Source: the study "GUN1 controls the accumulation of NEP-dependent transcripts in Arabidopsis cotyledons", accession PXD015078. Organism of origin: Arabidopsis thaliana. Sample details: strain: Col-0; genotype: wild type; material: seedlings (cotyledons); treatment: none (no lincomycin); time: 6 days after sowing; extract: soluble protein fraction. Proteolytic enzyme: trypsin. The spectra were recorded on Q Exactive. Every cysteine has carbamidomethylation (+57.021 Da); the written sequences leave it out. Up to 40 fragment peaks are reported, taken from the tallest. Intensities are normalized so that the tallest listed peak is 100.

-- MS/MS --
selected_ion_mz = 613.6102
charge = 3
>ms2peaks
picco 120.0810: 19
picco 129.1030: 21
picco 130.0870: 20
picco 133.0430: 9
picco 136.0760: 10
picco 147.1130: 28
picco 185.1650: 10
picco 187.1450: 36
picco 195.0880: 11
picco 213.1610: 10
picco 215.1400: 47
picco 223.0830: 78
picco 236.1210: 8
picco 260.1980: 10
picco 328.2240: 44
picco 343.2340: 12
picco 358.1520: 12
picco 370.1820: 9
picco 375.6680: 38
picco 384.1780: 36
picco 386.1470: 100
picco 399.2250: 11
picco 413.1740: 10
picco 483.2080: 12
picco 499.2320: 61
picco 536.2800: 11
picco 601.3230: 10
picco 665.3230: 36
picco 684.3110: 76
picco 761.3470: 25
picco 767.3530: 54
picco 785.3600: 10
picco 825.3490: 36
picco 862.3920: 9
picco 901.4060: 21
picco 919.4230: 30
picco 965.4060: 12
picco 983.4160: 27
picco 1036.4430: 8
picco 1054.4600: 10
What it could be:
1. (+27.99)-GHYLNATAGTCEEM(+15.99)IK [tentative]
2. (+27.99)-GHYLNATAGTCEEM(+15.99)LK [tentative]
Mass alone cannot separate the I and L versions.
Neutral mass: 1837.809 Da
Matched peaks under the best match: y1-H2O+ 129.1030; y1-NH3+ 130.0870; immonium C(cam) 133.0430; immonium Y 136.0760; y1+ 147.1130; a2+ 195.0880; b2+ 223.0830; y2+ 260.1980; y3-CH4SO+ 343.2340; a3+ 358.1520; b7-H2O++ 384.1780; b3+ 386.1470; y6++ 413.1740; y8-H2O++ 483.2080; b4+ 499.2320; y4+ 536.2800; y5-CH4SO+ 601.3230; y5+ 665.3230; b6+ 684.3110; y6-CH4SO+ 761.3470; b7-H2O+ 767.3530; b7+ 785.3600; y6+ 825.3490; y8-CH4SO+ 919.4230; y8-H2O+ 965.4060; y8+ 983.4160; y9-H2O+ 1036.4430; y9+ 1054.4600